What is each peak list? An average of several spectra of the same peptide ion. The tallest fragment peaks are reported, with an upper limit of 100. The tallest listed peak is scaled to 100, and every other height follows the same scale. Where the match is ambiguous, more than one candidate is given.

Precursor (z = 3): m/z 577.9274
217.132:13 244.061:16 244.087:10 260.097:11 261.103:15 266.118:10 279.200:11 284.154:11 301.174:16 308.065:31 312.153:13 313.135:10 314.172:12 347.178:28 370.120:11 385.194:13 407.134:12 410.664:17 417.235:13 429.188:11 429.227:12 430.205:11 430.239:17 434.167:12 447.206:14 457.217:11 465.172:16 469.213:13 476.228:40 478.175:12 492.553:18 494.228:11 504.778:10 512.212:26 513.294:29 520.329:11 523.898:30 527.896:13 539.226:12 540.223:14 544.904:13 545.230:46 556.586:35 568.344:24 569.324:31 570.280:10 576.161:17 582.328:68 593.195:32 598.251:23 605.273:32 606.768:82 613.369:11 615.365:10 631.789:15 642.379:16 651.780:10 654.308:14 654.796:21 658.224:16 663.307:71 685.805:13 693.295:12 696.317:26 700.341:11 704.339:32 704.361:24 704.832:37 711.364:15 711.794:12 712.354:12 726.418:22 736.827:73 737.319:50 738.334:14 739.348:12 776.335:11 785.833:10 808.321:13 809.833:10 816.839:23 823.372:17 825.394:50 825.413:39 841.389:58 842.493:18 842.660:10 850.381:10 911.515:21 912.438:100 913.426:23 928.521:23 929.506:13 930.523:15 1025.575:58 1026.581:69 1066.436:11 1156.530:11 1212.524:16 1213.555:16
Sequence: VC[+57.0215]M[+15.9949]LGDAQHVEEAEK 0.99
Mods: carbamidomethylation on C2 and oxidation on M3
Elemental formula: C70H114N20O27S2
Calculated mass: 1730.7604 Da
Residues the ladder does not order: G5-Q8, A13-K15
Matched peaks: 244.087 [int GDA]; 260.097 [b2]; 347.178 [y3]; 407.134 [b3]; 429.188 [int VEEA]; 476.228 [y4]; 478.175 [int C[+57.0215]M[+15.9949]LG]; 494.228 [int QHVE]; 556.586 [precursor-CH4SO+++]; 598.251 [y11-NH3++]; 605.273 [y5]; 606.768 [y11++]; 654.308 [y12-H2O++]; 654.796 [y12-NH3++]; 663.307 [y12++]; 693.295 [b12++]; 704.339 [y6]; 704.832 [y13-CH4SO++]; 736.827 [y13++]; 737.319 [y13++ M+1]; 808.321 [y14-NH3++]; 816.839 [y14++]; 823.372 [y7-H2O]; 841.389 [y7]; 1212.524 [y11]

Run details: Source organism: Zea mays. Note that fragmentation was by CID.